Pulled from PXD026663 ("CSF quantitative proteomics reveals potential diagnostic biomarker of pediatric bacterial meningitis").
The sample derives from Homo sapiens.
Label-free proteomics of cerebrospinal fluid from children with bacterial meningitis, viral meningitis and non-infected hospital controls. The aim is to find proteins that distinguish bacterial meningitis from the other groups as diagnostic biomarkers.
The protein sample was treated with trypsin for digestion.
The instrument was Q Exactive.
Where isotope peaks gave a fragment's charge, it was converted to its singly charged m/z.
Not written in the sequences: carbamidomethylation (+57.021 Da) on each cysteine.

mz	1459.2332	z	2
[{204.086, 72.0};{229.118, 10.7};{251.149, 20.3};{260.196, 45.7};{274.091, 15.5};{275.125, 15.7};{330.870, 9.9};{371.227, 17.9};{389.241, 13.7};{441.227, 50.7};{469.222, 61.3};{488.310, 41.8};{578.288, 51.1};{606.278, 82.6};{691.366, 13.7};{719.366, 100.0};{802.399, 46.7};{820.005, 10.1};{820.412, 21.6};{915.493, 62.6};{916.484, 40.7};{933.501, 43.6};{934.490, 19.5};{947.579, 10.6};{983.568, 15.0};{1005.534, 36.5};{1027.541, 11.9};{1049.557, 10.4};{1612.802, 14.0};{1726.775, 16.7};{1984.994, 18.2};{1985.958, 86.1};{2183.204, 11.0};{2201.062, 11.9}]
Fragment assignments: 719.366 -> b6 | 606.278 -> b5 | 915.493 -> b8-H2O | 469.222 -> b4 | 578.288 -> a5 | 441.227 -> a4 | 802.399 -> b7-H2O | 260.196 -> y2 | 933.501 -> b8 | 488.310 -> y4 | 820.412 -> b7 | 251.149 -> LH internal | 1984.994 -> y16 | 371.227 -> y3-H2O | 275.125 -> HH internal | 389.241 -> y3 | 691.366 -> a6 | 229.118 -> VE internal
Top hit: MSLHHLTIPYFRDEELSCTVVELK, 90%
Molecular formula: C130H205N33O39S2
Intensity explained: 65%
Bonds covered: 8 of 23
Protein's organism: Homo sapiens
Precursor neutral mass: 2916.452 Da
Residues whose order the peaks leave open: M1-H4, P9-V20, L23-K24